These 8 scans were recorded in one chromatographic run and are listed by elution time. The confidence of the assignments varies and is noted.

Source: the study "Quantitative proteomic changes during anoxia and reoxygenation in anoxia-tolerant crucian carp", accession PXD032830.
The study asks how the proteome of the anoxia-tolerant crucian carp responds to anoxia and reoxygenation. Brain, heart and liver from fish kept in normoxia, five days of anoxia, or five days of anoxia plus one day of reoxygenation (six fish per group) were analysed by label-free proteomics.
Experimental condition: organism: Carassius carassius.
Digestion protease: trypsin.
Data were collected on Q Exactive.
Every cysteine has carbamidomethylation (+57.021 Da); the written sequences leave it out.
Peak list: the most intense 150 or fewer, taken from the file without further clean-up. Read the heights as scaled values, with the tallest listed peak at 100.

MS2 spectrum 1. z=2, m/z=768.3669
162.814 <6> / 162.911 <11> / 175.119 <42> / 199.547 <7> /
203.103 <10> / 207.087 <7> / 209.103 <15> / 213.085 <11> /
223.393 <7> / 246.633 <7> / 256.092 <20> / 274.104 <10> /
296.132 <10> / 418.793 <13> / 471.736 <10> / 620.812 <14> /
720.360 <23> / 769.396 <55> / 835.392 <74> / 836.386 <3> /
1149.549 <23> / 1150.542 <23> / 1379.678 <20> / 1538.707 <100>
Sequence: ASDLGGTVDSGSAGSVR - 0.90
Precursor error: -2.0 ppm; Observed mass: 1534.719 Da
Fragment matches: 175.119 is y1 | 720.360 is y8 | 835.392 is y9 | 1149.549 is y13 | 274.104 is b3 | 256.092 is b3-H2O

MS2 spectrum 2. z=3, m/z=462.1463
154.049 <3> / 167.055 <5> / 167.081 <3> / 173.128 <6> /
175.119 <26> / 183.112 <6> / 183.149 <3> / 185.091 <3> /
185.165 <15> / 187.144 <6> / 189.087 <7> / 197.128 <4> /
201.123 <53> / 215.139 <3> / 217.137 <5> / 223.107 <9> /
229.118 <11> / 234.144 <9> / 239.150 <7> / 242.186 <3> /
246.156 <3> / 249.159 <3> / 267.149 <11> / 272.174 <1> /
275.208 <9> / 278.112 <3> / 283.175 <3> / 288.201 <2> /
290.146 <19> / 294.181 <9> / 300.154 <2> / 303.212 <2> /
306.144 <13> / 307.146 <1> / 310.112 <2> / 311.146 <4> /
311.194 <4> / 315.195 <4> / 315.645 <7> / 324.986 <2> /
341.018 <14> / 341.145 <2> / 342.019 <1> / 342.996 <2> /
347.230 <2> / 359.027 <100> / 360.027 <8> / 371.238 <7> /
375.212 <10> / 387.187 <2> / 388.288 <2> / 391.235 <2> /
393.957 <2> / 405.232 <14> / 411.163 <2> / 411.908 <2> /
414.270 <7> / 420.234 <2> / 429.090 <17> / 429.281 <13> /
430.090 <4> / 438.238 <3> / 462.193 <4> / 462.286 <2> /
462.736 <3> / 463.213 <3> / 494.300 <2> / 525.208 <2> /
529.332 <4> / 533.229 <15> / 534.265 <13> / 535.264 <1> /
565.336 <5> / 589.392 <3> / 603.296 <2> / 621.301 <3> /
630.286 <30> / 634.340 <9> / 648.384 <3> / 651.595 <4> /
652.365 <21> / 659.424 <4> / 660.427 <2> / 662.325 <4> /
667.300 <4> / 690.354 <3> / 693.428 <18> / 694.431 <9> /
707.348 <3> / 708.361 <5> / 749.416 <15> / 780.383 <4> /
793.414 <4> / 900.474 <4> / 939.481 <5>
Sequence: no reliable match
Observed mass: 1383.417 Da

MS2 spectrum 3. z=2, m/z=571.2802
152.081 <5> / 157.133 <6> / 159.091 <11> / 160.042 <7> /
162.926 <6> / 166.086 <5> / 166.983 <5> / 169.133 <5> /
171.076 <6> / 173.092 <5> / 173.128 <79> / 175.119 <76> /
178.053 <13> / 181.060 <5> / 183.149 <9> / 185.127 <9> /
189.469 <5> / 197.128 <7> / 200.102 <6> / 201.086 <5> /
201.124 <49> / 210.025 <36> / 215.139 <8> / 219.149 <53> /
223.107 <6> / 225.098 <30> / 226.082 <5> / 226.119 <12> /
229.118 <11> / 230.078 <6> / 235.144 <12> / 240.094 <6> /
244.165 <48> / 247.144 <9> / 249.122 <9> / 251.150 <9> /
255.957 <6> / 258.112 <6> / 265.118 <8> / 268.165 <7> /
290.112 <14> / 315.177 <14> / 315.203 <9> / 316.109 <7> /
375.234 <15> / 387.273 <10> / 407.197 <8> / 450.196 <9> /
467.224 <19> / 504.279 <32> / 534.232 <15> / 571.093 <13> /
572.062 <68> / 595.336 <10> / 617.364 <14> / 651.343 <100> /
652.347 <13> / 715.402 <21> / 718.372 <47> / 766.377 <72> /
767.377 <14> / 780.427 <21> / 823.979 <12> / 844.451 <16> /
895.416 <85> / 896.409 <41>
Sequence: VFEDAIYER - 0.85 or anything else - 0.15
Precursor error: +0.6 ppm; Observed mass: 1140.546 Da
Fragment matches: 175.119 is y1 | 467.224 is y3 | 651.343 is y5 | 766.377 is y6 | 895.416 is y7 | 247.144 is b2 | 450.196 is y3-NH3 | 219.149 is a2 | 652.347 is y5 isotope | 767.377 is y6 isotope

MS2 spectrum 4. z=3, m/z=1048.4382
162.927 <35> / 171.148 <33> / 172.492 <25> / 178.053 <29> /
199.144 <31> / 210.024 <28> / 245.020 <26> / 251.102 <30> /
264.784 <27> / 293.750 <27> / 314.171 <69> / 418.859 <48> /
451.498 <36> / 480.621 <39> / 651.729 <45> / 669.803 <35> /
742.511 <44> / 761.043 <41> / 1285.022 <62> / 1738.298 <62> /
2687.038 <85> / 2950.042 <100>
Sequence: no peptide assigned
Observed mass: 3142.293 Da

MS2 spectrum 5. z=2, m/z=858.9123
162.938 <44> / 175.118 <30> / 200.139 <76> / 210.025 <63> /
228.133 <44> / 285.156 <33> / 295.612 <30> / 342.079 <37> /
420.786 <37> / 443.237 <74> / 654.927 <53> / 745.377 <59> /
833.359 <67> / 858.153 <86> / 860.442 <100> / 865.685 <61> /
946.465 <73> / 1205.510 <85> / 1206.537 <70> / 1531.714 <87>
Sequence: NIGAGVMQIETCPGNR - 0.85 or anything else - 0.15
Precursor error: +1.0 ppm; Observed mass: 1715.810 Da
Fragment matches: 175.118 is y1 | 443.237 is y4 | 833.359 is y7 | 228.133 is b2 | 285.156 is b3 | 200.139 is a2

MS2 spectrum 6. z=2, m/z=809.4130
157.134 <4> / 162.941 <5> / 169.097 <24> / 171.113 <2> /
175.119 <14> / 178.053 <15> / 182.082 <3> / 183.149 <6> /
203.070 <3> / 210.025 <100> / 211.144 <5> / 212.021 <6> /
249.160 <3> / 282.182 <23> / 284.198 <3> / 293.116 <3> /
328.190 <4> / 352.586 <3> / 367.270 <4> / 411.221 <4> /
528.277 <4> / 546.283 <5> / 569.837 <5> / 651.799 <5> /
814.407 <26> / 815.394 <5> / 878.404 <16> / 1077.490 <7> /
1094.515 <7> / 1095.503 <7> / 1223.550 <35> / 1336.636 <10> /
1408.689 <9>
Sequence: LPAIEQQYEELER - 0.90
Precursor error: +4.2 ppm; Observed mass: 1616.811 Da
Fragment matches: 175.119 is y1 | 546.283 is y4 | 1094.515 is y8 | 1223.550 is y9 | 1336.636 is y10 | 211.144 is b2 | 282.182 is b3 | 528.277 is y4-H2O | 1077.490 is y8-NH3 | 183.149 is a2 | 411.221 is PAIE internal

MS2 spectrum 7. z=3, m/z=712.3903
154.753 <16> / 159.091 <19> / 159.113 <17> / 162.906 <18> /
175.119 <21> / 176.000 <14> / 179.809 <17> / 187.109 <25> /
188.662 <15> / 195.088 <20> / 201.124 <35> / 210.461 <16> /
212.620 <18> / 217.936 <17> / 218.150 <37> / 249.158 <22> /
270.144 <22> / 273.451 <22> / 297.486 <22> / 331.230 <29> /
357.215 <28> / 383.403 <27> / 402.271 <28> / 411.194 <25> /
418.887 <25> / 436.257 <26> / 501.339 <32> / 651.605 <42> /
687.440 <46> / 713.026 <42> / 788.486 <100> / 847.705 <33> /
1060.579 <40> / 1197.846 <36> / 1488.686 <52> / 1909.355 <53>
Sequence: IKVETASDFQDITSVVAIAK - 0.90
Precursor error: -1.4 ppm; Observed mass: 2134.149 Da
Fragment matches: 218.150 is y2 | 331.230 is y3 | 402.271 is y4 | 501.339 is y5 | 687.440 is y7 | 788.486 is y8 | 201.124 is y2-NH3 | 357.215 is KVE internal

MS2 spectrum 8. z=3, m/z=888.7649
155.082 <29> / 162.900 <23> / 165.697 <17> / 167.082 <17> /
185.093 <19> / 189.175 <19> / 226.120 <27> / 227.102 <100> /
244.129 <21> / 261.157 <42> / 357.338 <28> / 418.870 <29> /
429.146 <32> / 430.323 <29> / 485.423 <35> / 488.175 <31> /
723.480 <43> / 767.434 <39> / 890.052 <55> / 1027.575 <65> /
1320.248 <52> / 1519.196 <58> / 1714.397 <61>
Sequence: no reliable match
Observed mass: 2663.273 Da